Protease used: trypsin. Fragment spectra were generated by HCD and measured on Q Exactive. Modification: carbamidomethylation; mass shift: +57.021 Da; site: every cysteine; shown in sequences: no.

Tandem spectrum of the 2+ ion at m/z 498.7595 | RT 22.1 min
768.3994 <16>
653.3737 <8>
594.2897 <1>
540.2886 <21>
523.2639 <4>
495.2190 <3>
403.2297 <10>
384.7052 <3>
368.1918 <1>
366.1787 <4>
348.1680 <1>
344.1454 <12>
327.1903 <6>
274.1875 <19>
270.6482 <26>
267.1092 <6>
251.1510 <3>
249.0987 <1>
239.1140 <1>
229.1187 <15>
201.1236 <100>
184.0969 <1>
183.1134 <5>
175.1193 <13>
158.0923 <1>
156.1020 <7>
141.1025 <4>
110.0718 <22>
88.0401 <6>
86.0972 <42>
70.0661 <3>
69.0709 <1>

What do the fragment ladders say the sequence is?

With a charge of 2+, the precursor at m/z 498.7595 amounts to 995.504 Da as a neutral molecule.

y series (read from the C-terminus; start 19.018, water plus a proton):
y1 175.1193: +156.1015 = R
y2 274.1875: +99.0682 = V
y3 403.2297: +129.0422 = E
y4 540.2886: +137.0589 = H
y5 653.3737: +113.0851 = L/I
y6 768.3994: +115.0257 = D
Remaining mass between the last y ion and MH+: 228.11 = possibly D + L/I, or E + V, or M + P (order not shown)

b ladder from the N-terminus, baseline proton = 1.007:
b2 229.1187: +228.1114 = possibly D + L/I, or E + V, or M + P (order not shown)
b3 344.1454: +115.0267 = D
b5 594.2897: +250.1443 = possibly H + L/I (order not shown)
Last b ion to MH+ minus water: 384.21 = a gap (residues unknown)

Sequence with mass gaps: [gap 228.1114]DLHEVR. Leu and Ile weigh the same, so both are written L.

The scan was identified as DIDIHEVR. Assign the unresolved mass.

228.1114 = DI (calculated 228.111)
Its calculated mass is 995.504 Da, and the precursor gives 995.504.

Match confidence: 99%
Peak annotations: y1 175.12, y2 274.19, y3 403.23, y4 540.29, y4^2 270.65, y5 653.37, y5^2 327.19, y6 768.40, y6^2 384.71, b2 229.12, b3 344.15, b5 594.29, y1-17 158.09, y4-17 523.26, a1 88.04, a2 201.12, internal HE-28 239.11, internal HE-18 249.10, internal IH 251.15, internal HE 267.11, internal DIH 366.18, internal DIHE 495.22, L/I immonium 86.10, H immonium 110.07